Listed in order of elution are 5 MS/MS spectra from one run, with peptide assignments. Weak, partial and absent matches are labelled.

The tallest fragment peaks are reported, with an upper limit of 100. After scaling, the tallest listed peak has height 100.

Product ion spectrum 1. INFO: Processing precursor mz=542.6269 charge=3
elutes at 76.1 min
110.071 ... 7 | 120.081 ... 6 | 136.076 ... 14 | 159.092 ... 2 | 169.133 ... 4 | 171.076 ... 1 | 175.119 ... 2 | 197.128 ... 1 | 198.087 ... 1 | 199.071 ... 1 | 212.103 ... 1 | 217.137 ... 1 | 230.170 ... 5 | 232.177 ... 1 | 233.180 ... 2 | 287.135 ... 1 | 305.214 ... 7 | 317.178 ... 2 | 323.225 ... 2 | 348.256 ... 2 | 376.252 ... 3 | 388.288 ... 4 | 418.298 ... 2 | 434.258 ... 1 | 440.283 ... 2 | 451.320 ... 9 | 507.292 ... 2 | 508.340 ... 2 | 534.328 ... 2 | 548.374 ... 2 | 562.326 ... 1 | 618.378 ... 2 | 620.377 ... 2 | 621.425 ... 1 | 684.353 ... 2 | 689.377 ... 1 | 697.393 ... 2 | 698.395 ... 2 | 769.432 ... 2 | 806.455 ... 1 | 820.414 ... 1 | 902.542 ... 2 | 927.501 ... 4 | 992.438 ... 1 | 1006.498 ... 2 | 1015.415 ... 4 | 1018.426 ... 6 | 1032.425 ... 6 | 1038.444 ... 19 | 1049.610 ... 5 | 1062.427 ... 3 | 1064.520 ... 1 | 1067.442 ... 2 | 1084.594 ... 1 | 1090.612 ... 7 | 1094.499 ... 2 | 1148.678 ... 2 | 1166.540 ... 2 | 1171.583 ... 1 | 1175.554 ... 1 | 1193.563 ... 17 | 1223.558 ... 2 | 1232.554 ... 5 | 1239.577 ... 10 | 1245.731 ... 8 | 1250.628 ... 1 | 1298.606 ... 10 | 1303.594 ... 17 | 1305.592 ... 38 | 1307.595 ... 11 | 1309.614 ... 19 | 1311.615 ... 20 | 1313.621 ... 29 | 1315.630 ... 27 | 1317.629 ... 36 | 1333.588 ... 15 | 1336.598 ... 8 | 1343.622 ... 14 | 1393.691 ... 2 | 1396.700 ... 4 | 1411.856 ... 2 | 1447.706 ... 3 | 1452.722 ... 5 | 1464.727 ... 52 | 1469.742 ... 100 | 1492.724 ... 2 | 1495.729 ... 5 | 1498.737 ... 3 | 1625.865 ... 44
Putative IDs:
#1 [TMTpro]-AMLWMSEK[TMTpro], carrying a sodium ion in place of a proton (+21.982 Da) at an undetermined site (confidence 40%)
Neutral mass: 1624.859 Da
Explained peaks:
159.092 → Imm-W
305.214 → cleaved tag
348.256 → a(1)
376.252 → b(1)
451.320 → y(1)
507.292 → b(2)
620.377 → b(3)
689.377 → y(3)
806.455 → b(4)
820.414 → y(4)
1006.498 → y(5)
1175.554 → b(7)
1250.628 → y(7)
1625.865 → parent

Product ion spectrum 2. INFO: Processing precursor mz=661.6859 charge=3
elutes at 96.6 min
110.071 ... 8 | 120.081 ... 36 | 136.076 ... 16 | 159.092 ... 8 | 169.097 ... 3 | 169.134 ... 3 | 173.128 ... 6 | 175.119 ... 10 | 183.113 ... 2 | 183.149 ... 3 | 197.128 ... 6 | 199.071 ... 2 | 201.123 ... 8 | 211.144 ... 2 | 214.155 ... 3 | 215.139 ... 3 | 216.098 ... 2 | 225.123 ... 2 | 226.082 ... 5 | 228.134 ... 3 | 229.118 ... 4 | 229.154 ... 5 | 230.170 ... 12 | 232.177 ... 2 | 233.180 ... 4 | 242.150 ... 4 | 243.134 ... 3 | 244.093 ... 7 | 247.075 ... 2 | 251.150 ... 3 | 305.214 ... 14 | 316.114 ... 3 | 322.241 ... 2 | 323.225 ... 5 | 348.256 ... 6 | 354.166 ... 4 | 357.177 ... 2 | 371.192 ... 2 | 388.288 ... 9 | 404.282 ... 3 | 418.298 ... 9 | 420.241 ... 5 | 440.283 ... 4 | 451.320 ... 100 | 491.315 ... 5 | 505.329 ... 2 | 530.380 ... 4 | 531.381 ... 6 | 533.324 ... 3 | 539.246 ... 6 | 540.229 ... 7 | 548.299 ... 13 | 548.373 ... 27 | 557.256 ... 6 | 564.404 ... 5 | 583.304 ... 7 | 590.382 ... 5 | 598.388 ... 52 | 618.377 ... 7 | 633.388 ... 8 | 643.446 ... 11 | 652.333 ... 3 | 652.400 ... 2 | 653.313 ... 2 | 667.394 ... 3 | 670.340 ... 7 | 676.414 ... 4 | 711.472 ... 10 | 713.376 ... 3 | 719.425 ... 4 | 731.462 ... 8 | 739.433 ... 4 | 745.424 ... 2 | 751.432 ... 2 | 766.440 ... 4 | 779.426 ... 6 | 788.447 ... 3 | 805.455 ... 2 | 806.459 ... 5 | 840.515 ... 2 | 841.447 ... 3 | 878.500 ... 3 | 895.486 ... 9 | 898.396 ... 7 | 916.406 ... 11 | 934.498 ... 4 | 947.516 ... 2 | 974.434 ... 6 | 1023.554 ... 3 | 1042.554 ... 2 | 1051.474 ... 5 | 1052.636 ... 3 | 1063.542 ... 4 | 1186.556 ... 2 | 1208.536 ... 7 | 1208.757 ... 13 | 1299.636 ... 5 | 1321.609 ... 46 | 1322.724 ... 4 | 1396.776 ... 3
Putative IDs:
#1 QLEADIMDINEIFK[TMTpro] (confidence 99%)
Precursor error: +0.2 ppm
Share of listed intensity explained: 38%
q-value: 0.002
Taxon: Rattus norvegicus
Neutral mass: 1982.036 Da
Stretches of unproven order: Q1-L2, A4-D5, M7-D8, I9-N10
Explained peaks:
120.081 → Imm-F
214.155 → a(2)
225.123 → b(2)-NH3
242.150 → b(2)
305.214 → cleaved tag
316.114 → int EAD
354.166 → b(3)-NH3
357.177 → int INE
371.192 → b(3)
451.320 → y(1)
539.246 → b(5)-H2O
540.229 → b(5)-NH3
557.256 → b(5)
598.388 → y(2)
652.333 → b(6)-H2O
653.313 → b(6)-NH3
670.340 → b(6)
711.472 → y(3)
840.515 → y(4)
898.396 → b(8)-H2O
916.406 → b(8)

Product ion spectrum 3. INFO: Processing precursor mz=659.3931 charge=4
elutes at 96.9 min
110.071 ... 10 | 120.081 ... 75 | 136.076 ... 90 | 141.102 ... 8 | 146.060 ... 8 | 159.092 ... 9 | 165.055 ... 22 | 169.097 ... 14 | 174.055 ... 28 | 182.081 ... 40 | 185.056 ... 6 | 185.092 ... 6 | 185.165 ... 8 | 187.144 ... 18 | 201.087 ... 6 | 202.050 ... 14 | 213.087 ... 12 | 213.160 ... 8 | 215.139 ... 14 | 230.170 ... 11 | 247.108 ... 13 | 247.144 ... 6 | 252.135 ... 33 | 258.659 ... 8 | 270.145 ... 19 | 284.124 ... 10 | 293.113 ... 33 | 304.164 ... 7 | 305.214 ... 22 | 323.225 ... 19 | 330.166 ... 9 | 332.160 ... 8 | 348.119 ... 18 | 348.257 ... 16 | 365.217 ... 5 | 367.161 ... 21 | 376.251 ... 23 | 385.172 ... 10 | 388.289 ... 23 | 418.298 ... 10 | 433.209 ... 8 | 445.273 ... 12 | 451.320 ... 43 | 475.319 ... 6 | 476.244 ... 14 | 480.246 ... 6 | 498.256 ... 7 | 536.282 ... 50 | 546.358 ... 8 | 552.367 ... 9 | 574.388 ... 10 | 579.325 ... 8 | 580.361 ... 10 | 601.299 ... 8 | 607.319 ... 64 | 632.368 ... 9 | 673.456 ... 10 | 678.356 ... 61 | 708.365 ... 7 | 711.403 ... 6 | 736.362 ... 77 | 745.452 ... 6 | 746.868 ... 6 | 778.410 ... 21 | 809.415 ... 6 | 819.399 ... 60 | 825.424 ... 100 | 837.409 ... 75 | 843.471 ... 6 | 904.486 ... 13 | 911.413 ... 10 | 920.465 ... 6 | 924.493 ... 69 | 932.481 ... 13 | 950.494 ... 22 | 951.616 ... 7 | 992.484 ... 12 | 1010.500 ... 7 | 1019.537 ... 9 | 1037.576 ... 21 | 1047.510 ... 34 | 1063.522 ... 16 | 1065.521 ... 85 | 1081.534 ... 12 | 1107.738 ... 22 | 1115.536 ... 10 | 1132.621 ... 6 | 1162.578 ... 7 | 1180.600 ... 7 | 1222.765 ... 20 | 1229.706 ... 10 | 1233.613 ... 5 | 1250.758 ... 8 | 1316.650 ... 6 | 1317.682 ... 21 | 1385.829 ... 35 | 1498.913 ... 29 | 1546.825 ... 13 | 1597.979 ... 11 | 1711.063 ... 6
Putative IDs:
#1 [TMTpro]-GMGGAFVLVLYDE[Dehydrated]IK[TMTpro]K[TMTpro] (confidence 70%)
#2 [TMTpro]-GMGGAFVLVLYD[Dehydrated]EIK[TMTpro]K[TMTpro] (confidence 15%)
Positional isomers that this scan does not fully resolve.
Neutral mass: 2633.543 Da
Explained peaks, assuming the first:
120.081 → Imm-F
136.076 → Imm-Y
305.214 → cleaved tag
451.320 → y(1)
579.325 → a(4)
607.319 → b(4)
678.356 → b(5)
825.424 → b(6)
924.493 → b(7)
1037.576 → b(8)
1107.738 → y(4)
1222.765 → y(5)
1385.829 → y(6)
1498.913 → y(7)
1597.979 → y(8)
1711.063 → y(9)

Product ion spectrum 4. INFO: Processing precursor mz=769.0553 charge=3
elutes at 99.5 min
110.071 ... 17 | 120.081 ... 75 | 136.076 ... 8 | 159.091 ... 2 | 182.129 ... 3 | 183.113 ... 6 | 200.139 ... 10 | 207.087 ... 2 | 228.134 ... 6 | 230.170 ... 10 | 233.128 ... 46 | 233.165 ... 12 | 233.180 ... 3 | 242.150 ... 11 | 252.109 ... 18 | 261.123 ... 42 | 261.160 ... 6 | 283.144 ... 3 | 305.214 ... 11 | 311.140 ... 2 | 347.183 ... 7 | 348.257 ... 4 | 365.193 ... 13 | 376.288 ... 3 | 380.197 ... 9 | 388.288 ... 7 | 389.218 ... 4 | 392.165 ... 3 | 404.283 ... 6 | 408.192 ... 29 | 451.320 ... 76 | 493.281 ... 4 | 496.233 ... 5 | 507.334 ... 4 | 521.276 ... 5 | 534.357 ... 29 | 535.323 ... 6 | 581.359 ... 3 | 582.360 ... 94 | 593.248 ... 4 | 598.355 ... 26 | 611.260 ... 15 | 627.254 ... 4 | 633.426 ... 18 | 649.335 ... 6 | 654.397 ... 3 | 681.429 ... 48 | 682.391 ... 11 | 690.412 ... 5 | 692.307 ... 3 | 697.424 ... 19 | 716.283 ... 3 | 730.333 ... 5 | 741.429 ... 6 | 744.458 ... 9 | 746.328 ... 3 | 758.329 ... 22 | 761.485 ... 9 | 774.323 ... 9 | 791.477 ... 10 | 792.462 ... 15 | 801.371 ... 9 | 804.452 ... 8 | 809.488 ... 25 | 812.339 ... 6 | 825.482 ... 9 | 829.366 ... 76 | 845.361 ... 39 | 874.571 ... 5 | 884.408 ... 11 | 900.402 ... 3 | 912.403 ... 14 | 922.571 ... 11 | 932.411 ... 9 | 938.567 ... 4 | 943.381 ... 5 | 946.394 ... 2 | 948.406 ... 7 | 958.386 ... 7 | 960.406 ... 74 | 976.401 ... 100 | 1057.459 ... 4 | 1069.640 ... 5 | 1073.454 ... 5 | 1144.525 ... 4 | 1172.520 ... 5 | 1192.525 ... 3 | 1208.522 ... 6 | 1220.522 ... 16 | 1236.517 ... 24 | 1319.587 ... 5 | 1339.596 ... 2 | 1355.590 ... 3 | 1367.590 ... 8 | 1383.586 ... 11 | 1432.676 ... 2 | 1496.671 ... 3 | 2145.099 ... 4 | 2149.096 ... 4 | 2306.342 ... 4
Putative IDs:
#1 HNIMDFAM[Oxidation]PYFIQVMK[TMTpro] (confidence 85%)
#2 HNIMDFAMP[Oxidation]YFIQVMK[TMTpro] (confidence 10%)
Positional isomers that this scan does not fully resolve.
Precursor error: +0.5 ppm
Share of listed intensity explained: 68%
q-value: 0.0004
Taxon: Rattus norvegicus
Neutral mass: 2304.144 Da
Stretches of unproven order: H1-N2
Explained peaks, assuming the first:
110.071 → Imm-H
120.081 → Imm-F
136.076 → Imm-Y
200.139 → int NI-CO
228.134 → int NI
233.128 → int PY-CO
233.165 → int FI-CO
242.150 → int IQ
252.109 → b(2)
261.123 → int PY
261.160 → int FI
283.144 → int YF-CO
305.214 → cleaved tag
311.140 → int YF
347.183 → b(3)-H2O
365.193 → b(3)
389.218 → int FIQ
408.192 → int PYF
451.320 → y(1)
496.233 → b(4)
521.276 → int PYFI
535.323 → y(6)++
582.360 → y(2)
593.248 → b(5)-H2O
611.260 → b(5)
649.335 → int PYFIQ
681.429 → y(3)
730.333 → a(6)
758.329 → b(6)
791.477 → y(4)-H2O
792.462 → y(4)-NH3
801.371 → a(7)
809.488 → y(4)
812.339 → b(7)-NH3
829.366 → b(7)
912.403 → b(8)-CH4SO
922.571 → y(5)
948.406 → a(8)
958.386 → b(8)-H2O
976.401 → b(8)
1069.640 → y(6)
1073.454 → b(9)
1172.520 → b(10)-CH4SO
1208.522 → a(10)
1236.517 → b(10)
1319.587 → b(11)-CH4SO
1355.590 → a(11)
1383.586 → b(11)
1432.676 → b(12)-CH4SO
1496.671 → b(12)

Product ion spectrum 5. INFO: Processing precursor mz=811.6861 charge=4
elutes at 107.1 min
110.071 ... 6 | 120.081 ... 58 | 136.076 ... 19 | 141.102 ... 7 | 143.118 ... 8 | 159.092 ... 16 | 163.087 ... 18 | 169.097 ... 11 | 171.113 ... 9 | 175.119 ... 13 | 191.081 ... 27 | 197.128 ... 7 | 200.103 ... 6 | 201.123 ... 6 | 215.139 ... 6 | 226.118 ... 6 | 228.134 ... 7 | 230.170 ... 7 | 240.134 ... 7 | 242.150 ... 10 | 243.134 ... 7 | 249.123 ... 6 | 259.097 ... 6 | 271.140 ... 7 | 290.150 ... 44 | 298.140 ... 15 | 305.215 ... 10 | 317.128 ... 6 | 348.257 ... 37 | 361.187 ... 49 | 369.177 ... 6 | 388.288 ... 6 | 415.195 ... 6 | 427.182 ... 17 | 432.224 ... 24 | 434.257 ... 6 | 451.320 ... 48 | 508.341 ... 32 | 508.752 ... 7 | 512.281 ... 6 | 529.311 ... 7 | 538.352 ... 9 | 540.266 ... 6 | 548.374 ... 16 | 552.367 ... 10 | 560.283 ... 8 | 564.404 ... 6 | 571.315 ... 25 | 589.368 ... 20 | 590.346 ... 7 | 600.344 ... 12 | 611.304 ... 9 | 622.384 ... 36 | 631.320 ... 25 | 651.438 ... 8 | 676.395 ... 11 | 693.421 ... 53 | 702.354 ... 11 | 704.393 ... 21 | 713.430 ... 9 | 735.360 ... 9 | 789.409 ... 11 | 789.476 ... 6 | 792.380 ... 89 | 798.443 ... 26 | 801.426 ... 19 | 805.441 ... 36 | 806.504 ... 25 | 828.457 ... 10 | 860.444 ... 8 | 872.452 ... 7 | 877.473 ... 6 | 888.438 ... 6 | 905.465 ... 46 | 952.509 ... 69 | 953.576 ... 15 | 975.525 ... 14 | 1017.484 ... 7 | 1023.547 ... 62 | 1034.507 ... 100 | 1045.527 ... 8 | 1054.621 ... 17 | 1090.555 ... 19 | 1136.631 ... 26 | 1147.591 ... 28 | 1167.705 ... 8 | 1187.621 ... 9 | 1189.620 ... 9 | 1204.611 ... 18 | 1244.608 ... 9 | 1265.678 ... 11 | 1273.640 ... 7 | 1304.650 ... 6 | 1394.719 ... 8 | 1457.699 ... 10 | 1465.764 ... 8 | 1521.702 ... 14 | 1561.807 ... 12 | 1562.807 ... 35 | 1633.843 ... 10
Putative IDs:
#1 [TMTpro]-NNSN[Deamidated]GLEIGC[Carbamidomethyl]VVDAASGLLTFIANGK[TMTpro] (confidence 80%)
#2 [TMTpro]-NN[Deamidated]SNGLEIGC[Carbamidomethyl]VVDAASGLLTFIANGK[TMTpro] (confidence 10%)
#3 [TMTpro]-N[Deamidated]NSNGLEIGC[Carbamidomethyl]VVDAASGLLTFIANGK[TMTpro] (confidence 10%)
Positional isomers that this scan does not fully resolve.
Taxon: Rattus norvegicus
Neutral mass: 3242.715 Da
Explained peaks, assuming the first:
120.081 → Imm-F
305.215 → cleaved tag
317.128 → int GC[Carbamidomethyl]V
451.320 → y(1)
508.341 → y(2)
622.384 → y(3)
676.395 → y(4)-NH3
693.421 → y(4)
735.360 → b(4)
789.476 → y(5)-NH3
792.380 → b(5)
806.504 → y(5)
877.473 → a(6)
888.438 → b(6)-NH3
905.465 → b(6)
953.576 → y(6)
1017.484 → b(7)-NH3
1034.507 → b(7)
1054.621 → y(7)
1147.591 → b(8)
1167.705 → y(8)
1204.611 → b(9)

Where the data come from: Species sampled: Rattus norvegicus. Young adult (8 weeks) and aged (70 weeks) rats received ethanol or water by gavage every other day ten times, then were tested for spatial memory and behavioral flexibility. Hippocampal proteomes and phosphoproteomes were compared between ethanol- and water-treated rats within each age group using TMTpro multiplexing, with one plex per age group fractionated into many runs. Sample conditions: material: hippocampus; time: young adult (8 weeks old at start); tmt mix: ethanol gavage and water gavage rats; fraction: 17. The digest was prepared with trypsin. Tandem mass spectra were obtained on Q Exactive HF.